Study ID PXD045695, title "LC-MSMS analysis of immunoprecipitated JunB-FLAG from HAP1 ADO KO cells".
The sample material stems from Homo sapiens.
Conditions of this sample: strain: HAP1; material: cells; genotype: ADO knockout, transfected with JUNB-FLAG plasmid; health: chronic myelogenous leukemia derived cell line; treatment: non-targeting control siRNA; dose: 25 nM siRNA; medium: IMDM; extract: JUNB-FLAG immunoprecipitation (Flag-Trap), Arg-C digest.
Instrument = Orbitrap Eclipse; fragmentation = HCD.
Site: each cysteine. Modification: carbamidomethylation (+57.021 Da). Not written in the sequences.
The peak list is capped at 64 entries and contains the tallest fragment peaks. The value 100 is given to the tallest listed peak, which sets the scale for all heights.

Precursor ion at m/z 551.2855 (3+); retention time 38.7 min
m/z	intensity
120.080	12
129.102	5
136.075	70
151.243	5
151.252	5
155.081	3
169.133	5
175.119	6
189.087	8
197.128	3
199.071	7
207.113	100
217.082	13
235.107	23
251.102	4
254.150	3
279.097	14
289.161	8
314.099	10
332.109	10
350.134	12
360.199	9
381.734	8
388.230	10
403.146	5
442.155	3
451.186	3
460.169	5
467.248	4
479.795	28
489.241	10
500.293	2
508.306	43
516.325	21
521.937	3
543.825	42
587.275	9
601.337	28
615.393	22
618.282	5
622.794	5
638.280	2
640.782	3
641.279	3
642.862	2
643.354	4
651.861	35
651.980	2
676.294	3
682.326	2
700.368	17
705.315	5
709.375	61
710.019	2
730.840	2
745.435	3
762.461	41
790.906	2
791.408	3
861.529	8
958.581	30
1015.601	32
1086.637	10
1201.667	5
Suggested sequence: AYDTDAGPVFVKVNR (firm)
Monoisotopic mass: 1650.8366 Da; Precursor mass error: -1.1 ppm; Bond coverage: 14 of 14; Protein match: Fructosamine-3-kinase (FN3K, Q9H479); Protein's organism: Homo sapiens
Matched peaks: 120.080 (Imm-F) | 136.075 (Imm-Y) | 155.081 (int(GP)) | 169.133 (int(PV-CO)) | 175.119 (y_1) | 189.087 (int(DT-CO)) | 197.128 (int(PV)) | 199.071 (int(DT-H2O)) | 207.113 (a_2) | 217.082 (int(DT)) | 235.107 (b_2) | 251.102 (int(YD-CO)) | 254.150 (int(GPV)) | 279.097 (int(YD)) | 289.161 (y_2) | 314.099 (int(DTD-H2O)) | 332.109 (int(DTD)) | 350.134 (b_3) | 381.734 (y_6²⁺) | 388.230 (y_3) | 403.146 (int(DTDA)) | 451.186 (b_4) | 479.795 (y_8²⁺) | 508.306 (y_9²⁺) | 516.325 (y_4) | 543.825 (y_10²⁺) | 601.337 (y_11²⁺) | 615.393 (y_5) | 642.862 (y_12-H2O²⁺) | 643.354 (y_12-NH3²⁺) | 651.861 (y_12²⁺) | 700.368 (y_13-H2O²⁺) | 709.375 (y_13²⁺) | 745.435 (y_6-NH3) | 762.461 (y_6) | 790.906 (y_14²⁺) | 791.408 (y_14²⁺ M+1) | 861.529 (y_7) | 958.581 (y_8) | 1015.601 (y_9) | 1086.637 (y_10) | 1201.667 (y_11)